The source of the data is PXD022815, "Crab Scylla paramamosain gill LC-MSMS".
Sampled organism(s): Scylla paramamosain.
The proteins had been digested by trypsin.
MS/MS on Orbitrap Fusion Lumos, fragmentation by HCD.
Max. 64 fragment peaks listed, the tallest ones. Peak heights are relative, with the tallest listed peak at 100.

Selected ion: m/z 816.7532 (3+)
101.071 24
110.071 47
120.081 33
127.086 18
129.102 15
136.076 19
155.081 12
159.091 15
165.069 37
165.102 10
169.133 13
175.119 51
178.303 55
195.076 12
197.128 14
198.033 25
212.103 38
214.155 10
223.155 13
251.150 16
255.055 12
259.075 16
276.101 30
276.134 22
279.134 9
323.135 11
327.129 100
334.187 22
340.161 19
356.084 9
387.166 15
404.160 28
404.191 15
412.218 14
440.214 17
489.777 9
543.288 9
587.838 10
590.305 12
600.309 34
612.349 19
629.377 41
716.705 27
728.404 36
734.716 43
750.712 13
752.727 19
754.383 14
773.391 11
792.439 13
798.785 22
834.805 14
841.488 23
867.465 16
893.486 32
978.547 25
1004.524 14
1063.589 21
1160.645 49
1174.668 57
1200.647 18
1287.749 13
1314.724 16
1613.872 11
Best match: no peptide assigned
Observed mass: 2447.238 Da